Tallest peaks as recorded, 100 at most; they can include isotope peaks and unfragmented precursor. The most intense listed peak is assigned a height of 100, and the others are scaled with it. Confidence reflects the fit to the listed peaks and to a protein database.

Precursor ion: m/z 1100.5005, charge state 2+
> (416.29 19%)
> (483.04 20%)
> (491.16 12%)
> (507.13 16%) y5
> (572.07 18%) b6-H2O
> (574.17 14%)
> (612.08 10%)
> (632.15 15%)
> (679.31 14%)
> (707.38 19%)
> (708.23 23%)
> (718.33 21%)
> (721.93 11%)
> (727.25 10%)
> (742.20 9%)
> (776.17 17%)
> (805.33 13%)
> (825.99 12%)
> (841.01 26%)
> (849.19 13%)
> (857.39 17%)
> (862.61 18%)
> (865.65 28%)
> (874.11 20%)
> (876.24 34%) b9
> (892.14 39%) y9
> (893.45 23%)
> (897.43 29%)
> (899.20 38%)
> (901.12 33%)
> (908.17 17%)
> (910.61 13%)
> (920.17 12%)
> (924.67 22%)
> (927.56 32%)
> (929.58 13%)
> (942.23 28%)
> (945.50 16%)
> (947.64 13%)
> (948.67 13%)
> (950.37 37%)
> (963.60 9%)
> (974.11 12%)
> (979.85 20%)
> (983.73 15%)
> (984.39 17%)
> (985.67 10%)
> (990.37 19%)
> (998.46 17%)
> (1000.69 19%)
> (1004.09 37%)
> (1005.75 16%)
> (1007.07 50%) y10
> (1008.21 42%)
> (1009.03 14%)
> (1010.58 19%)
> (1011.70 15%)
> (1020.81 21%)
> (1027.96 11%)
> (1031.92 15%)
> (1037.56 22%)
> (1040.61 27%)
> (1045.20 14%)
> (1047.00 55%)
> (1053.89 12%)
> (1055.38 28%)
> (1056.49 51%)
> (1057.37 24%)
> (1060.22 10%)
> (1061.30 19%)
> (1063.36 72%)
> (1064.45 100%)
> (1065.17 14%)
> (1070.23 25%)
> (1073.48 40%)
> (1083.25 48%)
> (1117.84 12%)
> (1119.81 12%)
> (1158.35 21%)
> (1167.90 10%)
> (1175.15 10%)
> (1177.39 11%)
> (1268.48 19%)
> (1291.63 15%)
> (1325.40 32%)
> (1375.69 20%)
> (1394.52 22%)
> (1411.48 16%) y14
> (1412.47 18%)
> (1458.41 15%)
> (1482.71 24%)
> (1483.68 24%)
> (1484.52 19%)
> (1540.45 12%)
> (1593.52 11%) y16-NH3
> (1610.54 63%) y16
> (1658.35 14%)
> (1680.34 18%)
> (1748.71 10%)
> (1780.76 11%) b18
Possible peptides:
1. SSSEQAQASGFIDGQSLSGSTR, secure
PTMs: none
Chemical formula: C88H142N28O38
Monoisotopic mass: 2199.0040 Da
Error: -8.0 ppm
Intensity explained: 12%
Cleavages seen: 7 of 21
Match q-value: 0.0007
Protein match: Glycine-glutamate dipeptide porin (opdP, Q88PG7)
Residues: 36-57
Neutral mass: 2198.986 Da
Residues the ladder does not order: S1-A6, Q7-A8, G10-I12, G14-L17, G19-R22

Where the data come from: Material from Pseudomonas putida KT2440 was analysed. Sample conditions: strain: KT2440; material: PHA granules; medium: M63 nitrogen-limited minimal medium with 15 mM sodium octanoate; time: 24 hours; extract: glycerol gradient granule isolation. Proteolysis was carried out with trypsin. Fragment spectra were generated by CID and measured on LTQ Orbitrap Velos. Expect fragment mass errors of up to 0.5 m/z.